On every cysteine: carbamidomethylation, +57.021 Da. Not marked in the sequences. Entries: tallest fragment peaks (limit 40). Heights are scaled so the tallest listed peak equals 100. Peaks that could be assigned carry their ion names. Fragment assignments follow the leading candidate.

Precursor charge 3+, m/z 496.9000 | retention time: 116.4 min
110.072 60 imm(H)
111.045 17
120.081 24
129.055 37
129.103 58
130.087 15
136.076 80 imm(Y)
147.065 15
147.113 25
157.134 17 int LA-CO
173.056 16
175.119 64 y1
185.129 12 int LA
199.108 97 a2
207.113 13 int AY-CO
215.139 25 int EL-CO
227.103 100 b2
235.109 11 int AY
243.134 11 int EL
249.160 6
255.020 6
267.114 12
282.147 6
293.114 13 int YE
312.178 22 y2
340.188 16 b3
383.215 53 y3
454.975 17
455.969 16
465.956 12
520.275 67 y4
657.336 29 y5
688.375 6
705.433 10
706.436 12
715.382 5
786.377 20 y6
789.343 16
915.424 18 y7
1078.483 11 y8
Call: PELAYEEHHAHR (very likely)
Modified residues: none; Calculated monoisotopic mass: 1487.6906 Da; Precursor mass error: -8.3 ppm

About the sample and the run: This sample is of Homo sapiens origin. Experimental condition: strain: HEK293T; material: cells; method: Q Exactive, data-dependent MS/MS. Fragmentation | HCD.